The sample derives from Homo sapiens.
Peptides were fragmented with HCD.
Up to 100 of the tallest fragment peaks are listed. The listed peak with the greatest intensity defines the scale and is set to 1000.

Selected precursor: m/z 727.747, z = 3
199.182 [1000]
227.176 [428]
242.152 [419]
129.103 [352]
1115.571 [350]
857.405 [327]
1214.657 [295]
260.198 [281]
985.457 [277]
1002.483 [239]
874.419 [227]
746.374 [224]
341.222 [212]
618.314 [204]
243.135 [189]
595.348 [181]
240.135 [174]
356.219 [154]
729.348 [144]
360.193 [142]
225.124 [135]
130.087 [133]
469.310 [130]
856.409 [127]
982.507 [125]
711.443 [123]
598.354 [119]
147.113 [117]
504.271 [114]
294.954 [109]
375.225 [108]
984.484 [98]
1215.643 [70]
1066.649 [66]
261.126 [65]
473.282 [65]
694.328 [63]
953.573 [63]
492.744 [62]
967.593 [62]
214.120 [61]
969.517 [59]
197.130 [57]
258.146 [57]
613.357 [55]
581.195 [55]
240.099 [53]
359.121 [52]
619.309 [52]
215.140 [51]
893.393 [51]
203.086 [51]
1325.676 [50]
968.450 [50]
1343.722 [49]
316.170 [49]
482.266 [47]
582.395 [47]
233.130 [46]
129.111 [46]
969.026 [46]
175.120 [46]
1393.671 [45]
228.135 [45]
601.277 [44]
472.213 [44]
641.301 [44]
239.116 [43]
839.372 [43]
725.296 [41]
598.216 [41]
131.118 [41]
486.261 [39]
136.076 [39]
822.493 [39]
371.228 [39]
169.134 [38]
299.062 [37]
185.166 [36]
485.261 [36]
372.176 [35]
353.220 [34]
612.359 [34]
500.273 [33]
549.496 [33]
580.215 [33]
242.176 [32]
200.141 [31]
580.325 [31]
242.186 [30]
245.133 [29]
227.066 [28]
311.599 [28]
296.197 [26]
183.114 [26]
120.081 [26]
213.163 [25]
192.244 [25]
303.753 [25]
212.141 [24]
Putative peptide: IILEEKIQVLQQQNEDLK (0.98)
Bonds covered: 13 of 17; From protein: Microtubule-associated tumor suppressor candidate 2 (MTUS2, Q5JR59); Measured neutral mass: 2180.219 Da
Marked peaks: 147.113: y1+; 260.198: y2+; 375.225: y3+; 504.271: y4+; 618.314: y5+; 746.374: y6+; 874.419: y7+; 1002.483: y8+; 1115.571: y9+; 1214.657: y10+; 227.176: b2+; 469.310: b4+; 598.354: b5+; 967.593: b8+; 1066.649: b9+; 129.103: y1-H2O+; 130.087: y1-NH3+; 242.186: y2-H2O+; 486.261: y4-H2O+; 601.277: y5-NH3+; 729.348: y6-NH3+; 856.409: y7-H2O+; 857.405: y7-NH3+; 984.484: y8-H2O+; 985.457: y8-NH3+; 492.744: y8-H2O++; 1325.676: y11-NH3+; 969.026: y16-H2O++; 969.517: y16-NH3++; 580.325: b5-H2O+; 822.493: b7-NH3+; 199.182: a2+; 185.166: internal VL-CO; 200.141: internal QV-CO; 213.163: internal VL; 215.140: internal LE-CO; 225.124: internal LE-H2O; 228.135: internal QV; 240.135: internal EK-H2O; 242.152: internal IQ; 243.135: internal LE; 258.146: internal EK; 341.222: internal IQV; 353.220: internal EKI-H2O; 356.219: internal ILE; 359.121: internal NED; 371.228: internal EKI; 372.176: internal LEE; 485.261: internal ILEE; 500.273: internal LEEK